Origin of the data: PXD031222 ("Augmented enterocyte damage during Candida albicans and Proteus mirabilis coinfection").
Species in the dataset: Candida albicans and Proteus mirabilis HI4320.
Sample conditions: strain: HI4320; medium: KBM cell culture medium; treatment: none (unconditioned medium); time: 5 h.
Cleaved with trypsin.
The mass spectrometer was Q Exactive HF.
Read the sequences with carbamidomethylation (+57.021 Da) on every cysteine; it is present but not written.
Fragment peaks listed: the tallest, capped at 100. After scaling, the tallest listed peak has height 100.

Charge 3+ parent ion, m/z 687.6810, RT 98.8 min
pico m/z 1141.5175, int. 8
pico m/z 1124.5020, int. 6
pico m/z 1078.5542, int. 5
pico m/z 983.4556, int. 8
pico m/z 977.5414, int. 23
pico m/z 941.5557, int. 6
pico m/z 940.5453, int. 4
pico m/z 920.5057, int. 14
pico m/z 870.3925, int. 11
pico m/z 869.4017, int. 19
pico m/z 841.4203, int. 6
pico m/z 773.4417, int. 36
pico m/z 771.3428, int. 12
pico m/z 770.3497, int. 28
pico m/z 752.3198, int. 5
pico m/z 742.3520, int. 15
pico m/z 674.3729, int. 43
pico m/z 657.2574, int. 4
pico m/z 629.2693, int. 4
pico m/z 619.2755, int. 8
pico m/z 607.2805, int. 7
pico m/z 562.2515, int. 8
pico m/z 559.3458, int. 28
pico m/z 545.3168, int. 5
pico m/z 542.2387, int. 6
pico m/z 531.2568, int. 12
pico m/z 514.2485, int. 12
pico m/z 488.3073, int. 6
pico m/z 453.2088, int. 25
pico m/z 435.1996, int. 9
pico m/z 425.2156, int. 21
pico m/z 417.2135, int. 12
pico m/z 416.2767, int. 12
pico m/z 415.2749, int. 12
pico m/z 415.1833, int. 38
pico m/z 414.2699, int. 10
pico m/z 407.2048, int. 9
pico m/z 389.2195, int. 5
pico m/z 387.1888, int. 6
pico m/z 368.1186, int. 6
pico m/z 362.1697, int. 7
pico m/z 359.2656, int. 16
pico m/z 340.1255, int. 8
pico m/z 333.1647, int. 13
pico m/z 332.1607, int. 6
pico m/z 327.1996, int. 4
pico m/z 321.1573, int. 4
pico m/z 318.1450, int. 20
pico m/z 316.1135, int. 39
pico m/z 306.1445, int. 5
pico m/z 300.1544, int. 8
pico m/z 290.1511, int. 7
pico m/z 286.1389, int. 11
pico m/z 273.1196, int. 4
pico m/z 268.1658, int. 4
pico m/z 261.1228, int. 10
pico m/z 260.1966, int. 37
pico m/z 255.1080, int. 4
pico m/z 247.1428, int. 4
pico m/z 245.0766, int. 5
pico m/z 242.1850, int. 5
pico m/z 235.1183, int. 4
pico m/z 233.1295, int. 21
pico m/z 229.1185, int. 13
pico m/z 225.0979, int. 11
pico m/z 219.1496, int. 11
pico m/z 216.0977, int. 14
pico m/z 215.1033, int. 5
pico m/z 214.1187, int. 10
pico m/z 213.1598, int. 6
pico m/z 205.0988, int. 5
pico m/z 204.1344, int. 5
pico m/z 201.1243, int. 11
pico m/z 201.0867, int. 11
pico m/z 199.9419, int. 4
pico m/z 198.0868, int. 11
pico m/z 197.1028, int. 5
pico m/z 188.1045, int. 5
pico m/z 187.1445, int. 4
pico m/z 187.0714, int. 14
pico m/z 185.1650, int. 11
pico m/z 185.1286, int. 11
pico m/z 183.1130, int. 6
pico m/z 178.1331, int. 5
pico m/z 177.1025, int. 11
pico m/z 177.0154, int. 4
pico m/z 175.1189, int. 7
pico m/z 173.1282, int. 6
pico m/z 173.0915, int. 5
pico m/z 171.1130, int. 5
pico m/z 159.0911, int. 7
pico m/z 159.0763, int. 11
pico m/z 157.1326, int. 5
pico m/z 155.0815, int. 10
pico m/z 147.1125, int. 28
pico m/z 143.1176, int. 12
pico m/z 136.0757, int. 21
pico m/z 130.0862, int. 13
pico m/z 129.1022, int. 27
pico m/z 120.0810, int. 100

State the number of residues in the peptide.
19 residues long.

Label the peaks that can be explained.
147.1125	y1 +K
260.1966	y2 +L
359.2656	y3 +V
488.3073	y4 +E
559.3458	y5 +A
674.3729	y6 +D
773.4417	y7 +V
920.5057	y8 +F
977.5414	y9 +G
229.1185	b2 +ID
453.2088	b4 +SH
607.2805	b6 +PG
770.3497	b7 +Y
869.4017	b8 +V
983.4556	b9 +N
1141.5175	b11 +TG
129.1022	y1-H2O
130.0862	y1-NH3
242.1850	y2-H2O
435.1996	b4-H2O
1124.5020	b11-NH3
201.1243	a2
425.2156	a4
742.3520	a7
841.4203	a8
155.0815	PG internal
159.0763	TG internal
173.0915	AE-CO internal
177.1025	GF-CO internal
185.1650	VL-CO internal
187.0714	DA internal
188.1045	NT-CO internal
197.1028	SH-CO internal
198.0868	NT-H2O internal
201.0867	AE internal
205.0988	GF internal
213.1598	VL internal
214.1187	VN internal
215.1033	VD internal
216.0977	NT internal
219.1496	FV-CO internal
225.0979	SH internal
235.1183	HP internal
247.1428	FV internal
255.1080	NTG-H2O internal
273.1196	NTG internal
286.1389	VDA internal
300.1544	AEV internal
306.1445	TGF internal
316.1135	DAE internal
318.1450	PGY internal
340.1255	DSH internal
362.1697	FVD internal
415.1833	VDAE internal
417.2135	PGYV internal
531.2568	PGYVN internal
120.0810	Imm-F
136.0757	Imm-Y

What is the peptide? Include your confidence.
1) IDSHPGYVNTGFVDAEVLK: confident, 99%

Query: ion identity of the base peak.
The ion Imm-F accounts for m/z 120.0810: the immonium ion of phenylalanine.

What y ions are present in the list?
y1, y2, y3, y4, y5, y6, y7, y8 and y9.

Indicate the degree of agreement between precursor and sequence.
We calculate m/z 687.6811, so the error is -0.1 ppm.

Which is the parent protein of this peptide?
Protein UshA [includes: UDP-sugar hydrolase and 5'-nucleotidase] (ushA, B4F1P5, Proteus mirabilis), residues 512 to 530.